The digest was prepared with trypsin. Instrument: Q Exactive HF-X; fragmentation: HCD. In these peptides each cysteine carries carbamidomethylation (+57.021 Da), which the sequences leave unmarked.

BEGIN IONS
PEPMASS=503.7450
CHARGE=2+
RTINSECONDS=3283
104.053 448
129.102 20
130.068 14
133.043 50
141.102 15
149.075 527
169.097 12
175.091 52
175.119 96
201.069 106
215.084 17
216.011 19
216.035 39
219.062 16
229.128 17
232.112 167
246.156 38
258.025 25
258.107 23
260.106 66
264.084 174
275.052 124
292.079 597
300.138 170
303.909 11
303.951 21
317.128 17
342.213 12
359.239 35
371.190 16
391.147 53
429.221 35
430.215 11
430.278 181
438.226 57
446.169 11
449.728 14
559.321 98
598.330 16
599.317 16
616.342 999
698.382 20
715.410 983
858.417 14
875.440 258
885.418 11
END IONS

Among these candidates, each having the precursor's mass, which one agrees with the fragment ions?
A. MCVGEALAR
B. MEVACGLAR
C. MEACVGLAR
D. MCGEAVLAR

The answer is A. Totals of matched b and y ions: 11 for A, 5 for B, 5 for C and 7 for D.

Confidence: 0.99
Ion assignments: 104.053 (immonium M); 133.043 (immonium C(cam)); 175.119 (y1); 229.128 (y2-NH3); 232.112 (CV-CO internal); 246.156 (y2); 258.107 (GEA internal); 260.106 (CV internal); 264.084 (a2); 292.079 (b2); 317.128 (CVG internal); 342.213 (y3-NH3); 359.239 (y3); 371.190 (GEAL internal); 391.147 (b3); 429.221 (y8-H2O^2+); 430.278 (y4); 438.226 (y8^2+); 446.169 (CVGE internal); 559.321 (y5); 598.330 (y6-H2O); 599.317 (y6-NH3); 616.342 (y6); 698.382 (y7-NH3); 715.410 (y7); 858.417 (y8-NH3); 875.440 (y8)